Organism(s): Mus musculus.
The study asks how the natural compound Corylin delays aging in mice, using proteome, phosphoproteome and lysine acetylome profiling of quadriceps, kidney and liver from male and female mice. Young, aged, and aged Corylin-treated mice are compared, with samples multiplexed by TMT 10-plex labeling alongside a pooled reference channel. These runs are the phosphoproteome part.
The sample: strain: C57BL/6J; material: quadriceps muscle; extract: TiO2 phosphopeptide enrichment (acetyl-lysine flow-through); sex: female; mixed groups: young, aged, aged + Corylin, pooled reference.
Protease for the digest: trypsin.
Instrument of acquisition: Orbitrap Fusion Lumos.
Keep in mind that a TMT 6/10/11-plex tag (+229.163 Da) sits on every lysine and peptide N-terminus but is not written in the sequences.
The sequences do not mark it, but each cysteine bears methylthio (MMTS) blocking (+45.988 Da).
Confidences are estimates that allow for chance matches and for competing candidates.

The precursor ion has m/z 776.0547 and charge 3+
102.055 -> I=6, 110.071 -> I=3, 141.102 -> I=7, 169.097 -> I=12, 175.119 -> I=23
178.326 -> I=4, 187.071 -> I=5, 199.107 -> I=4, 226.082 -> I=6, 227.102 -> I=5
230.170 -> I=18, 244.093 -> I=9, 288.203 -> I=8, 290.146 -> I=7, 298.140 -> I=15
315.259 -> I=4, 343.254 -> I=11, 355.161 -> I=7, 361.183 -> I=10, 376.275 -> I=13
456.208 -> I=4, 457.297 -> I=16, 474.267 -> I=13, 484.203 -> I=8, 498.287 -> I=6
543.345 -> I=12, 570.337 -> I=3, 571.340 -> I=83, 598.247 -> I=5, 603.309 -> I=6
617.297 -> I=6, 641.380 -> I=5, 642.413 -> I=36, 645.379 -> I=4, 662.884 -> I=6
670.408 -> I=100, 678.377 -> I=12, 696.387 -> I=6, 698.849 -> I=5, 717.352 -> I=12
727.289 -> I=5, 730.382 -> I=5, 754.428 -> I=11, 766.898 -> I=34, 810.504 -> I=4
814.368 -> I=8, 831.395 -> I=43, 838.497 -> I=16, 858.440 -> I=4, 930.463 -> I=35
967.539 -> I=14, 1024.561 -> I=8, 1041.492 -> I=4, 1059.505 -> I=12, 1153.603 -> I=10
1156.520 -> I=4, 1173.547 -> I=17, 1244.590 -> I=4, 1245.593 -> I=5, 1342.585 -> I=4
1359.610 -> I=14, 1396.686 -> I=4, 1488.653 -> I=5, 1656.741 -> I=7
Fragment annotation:
b(4): 670.408
b(3): 571.340
y(7): 831.395
a(4): 642.413
y(8): 930.463
y(1): 175.119
cleaved tag: 230.170
y(10): 1173.547
b(6): 838.497
b(2): 457.297
PAE internal: 298.140
b(7): 967.539
y(12): 1359.610
y(4): 474.267
y(9): 1059.505
a(3): 543.345
y(6): 717.352
PA internal: 169.097
b(1): 343.254
b(9): 1153.603
y(3): 361.183
EN internal: 244.093
PAEGE internal: 484.203
b(8): 1024.561
y(7)-17: 814.368
PA-28 internal: 141.102
PAEG internal: 355.161
y(2): 290.146
y(15): 1656.741
EN-18 internal: 226.082
immonium E: 102.055
y(5): 603.309
EG internal: 187.071
y(13): 1488.653
PAEGEN internal: 598.247
y(12)-17: 1342.585
a(6): 810.504
y(9)-18: 1041.492
y(10)-17: 1156.520
b(11): 1396.686
a(1): 315.259
Rank 1: INNVPAEGENEVNNELAN[Deamidated]R 99%
Error: +1.0 ppm; Backbone bonds with an ion: 17 of 18; Source protein: CYFIP-related Rac1 interactor B (Cyrib, Q921M7); Stretches of unproven order: P5-A6